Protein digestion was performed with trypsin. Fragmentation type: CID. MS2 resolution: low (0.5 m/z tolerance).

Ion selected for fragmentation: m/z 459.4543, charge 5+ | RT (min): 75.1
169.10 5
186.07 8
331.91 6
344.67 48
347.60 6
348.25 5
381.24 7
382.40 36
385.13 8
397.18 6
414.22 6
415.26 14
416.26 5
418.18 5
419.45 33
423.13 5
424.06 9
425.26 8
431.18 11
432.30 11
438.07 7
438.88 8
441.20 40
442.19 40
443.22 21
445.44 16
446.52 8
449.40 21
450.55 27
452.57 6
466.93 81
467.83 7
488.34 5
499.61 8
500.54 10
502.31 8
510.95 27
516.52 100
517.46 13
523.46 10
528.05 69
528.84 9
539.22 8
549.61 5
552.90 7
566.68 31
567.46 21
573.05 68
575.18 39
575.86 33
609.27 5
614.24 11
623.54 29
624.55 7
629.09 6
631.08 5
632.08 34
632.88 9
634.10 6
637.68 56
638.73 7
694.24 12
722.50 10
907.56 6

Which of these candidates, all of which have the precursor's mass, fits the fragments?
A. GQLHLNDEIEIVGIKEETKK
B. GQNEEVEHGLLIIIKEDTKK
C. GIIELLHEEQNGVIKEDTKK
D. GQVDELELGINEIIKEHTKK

Answer: A

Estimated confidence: 99%
Peak identities: 466.93 (y8^2), 516.52 (y9^2), 573.05 (y10^2), 382.40 (y10^3), 637.68 (y11^2), 694.24 (y12^2), 186.07 (b2), 907.56 (b8), 510.95 (b9^2), 575.18 (b10^2), 632.08 (b11^2), 488.34 (y4-17), 169.10 (b2-17), 418.18 (b4-18)